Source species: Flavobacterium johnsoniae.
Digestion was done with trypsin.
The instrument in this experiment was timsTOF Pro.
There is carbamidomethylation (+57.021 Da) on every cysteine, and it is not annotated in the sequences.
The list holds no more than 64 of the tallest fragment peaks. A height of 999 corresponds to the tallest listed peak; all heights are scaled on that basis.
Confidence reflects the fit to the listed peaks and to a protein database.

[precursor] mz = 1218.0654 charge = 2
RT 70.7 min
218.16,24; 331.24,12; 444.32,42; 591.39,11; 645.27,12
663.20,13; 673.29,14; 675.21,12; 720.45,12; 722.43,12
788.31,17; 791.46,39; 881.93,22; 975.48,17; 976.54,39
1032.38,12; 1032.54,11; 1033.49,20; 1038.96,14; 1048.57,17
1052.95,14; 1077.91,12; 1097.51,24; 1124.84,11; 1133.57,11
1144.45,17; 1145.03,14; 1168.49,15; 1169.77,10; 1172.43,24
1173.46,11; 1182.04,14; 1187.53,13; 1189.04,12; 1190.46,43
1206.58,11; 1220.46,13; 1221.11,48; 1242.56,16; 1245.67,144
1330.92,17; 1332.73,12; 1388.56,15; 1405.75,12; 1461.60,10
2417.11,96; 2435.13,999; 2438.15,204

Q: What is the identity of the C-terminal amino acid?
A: That is lysine (K).

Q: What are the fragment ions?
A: y3+ at 331.24; y4+ at 444.32; y5+ at 591.39; y7+ at 791.46; y9+ at 976.54; y12+ at 1245.67; y13+ at 1332.73; y17++ at 881.93; b5+ at 673.29; b6+ at 788.31; b8+ at 1032.38; b10+ at 1190.46; b12+ at 1388.56; b10-H2O+ at 1172.43; parent+ at 2435.13

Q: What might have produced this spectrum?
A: IEEWDDDEASPTAGQAEFIIAK (prob. 99%)

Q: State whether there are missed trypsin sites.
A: None present.

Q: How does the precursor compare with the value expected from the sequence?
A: Taking 1218.0661 as the calculated m/z, the error equals -0.6 ppm.

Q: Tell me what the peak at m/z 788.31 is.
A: m/z 788.31 is b6+: the first 6 residues (IEEWDD), charge 1+.